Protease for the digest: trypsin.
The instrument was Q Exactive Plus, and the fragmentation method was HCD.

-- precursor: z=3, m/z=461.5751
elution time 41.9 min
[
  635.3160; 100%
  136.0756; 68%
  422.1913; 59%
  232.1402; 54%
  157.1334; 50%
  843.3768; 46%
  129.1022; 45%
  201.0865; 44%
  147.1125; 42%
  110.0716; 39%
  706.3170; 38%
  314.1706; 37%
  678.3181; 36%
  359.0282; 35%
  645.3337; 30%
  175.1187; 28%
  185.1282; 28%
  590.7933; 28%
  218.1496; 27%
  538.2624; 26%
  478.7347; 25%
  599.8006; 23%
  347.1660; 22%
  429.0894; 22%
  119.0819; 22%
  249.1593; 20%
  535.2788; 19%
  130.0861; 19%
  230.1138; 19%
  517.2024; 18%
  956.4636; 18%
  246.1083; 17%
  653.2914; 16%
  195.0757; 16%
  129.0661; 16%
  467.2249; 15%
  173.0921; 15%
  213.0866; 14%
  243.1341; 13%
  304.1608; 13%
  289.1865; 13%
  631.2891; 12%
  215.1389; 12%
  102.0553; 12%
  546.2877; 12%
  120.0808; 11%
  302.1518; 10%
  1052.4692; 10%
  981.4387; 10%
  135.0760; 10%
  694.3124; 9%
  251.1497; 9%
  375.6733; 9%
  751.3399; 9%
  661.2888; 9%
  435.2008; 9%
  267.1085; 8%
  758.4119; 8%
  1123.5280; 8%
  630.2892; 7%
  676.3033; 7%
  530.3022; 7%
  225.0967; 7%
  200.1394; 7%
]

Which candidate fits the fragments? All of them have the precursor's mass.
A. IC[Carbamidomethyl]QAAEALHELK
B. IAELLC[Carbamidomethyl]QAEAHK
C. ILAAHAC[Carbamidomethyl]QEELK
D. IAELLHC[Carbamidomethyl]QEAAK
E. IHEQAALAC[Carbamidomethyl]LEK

IAELLHC[Carbamidomethyl]QEAAK, candidate D. Matching b and y ions: 3 for A, 10 for B, 3 for C, 14 for D and 3 for E.

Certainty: secure
Peak labels:
ion	m/z
immonium E	102.0553
immonium H	110.0716
y1-H2O	129.1022
y1-NH3	130.0861
y1	147.1125
a2	157.1334
AE-CO internal	173.0921
b2	185.1282
y2-H2O	200.1394
AE internal	201.0865
EL-CO internal	215.1389
y2	218.1496
EL internal	243.1341
LH internal	251.1497
y3	289.1865
b3	314.1706
y7^2+	422.1913
y8^2+	478.7347
y9^2+	535.2788
y5	546.2877
y10-H2O^2+	590.7933
y10^2+	599.8006
y11^2+	635.3160
y6	706.3170
y7	843.3768
y8	956.4636
Probable second peptide in the scan: YSHEIPDAYER (3+, m/z 460.55): y1 175.1187, y2 304.1608, y3 467.2249, b4 517.2024, y4 538.2624, b5 630.2892, y5 653.2914